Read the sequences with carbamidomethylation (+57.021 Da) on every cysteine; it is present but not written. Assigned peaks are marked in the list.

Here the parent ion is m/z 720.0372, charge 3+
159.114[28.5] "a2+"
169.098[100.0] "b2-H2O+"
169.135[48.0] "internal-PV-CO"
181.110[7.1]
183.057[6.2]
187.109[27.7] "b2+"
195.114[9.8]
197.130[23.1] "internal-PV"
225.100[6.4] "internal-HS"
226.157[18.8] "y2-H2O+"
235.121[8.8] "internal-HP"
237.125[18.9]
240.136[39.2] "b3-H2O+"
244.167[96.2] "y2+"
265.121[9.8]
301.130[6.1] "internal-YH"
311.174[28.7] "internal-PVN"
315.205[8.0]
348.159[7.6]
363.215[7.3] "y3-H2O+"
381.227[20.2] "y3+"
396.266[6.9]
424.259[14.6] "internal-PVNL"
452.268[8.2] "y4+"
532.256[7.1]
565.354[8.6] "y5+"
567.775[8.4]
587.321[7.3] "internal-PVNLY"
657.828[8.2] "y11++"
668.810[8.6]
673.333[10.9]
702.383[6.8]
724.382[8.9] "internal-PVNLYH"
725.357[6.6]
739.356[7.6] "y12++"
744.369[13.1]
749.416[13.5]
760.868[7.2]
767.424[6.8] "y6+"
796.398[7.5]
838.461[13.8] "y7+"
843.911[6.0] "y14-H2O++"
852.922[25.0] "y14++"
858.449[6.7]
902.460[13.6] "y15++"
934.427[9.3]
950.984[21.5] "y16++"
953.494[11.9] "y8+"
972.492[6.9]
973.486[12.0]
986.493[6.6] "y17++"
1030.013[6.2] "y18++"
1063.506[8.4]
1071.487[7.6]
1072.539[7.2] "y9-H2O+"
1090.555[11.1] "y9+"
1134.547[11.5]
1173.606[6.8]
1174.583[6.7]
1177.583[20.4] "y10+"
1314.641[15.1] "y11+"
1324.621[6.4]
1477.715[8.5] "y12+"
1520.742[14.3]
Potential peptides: {"VSAPVNLYHSHDAW[+15.9949]LAHPK": "90%"}
Modifications: oxidation on W14
Molecular formula: C99H144N28O27
Mass error: +6.6 ppm
Bond coverage: 16 of 18
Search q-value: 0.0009
Protein: Egg-specific protein (693022, Q17219)
Protein positions: 490-508
Taxon: Bombyx mori
Order not fixed by the main ion series: N6-L7, P18-K19

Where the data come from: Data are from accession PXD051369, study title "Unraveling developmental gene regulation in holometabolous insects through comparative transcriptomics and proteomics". Species sampled: Bombyx mori. The sample: material: whole animal; time: egg, freshly laid (white); stage: egg. enzyme=trypsin. Instrument: Orbitrap Exploris 480; fragmentation: HCD.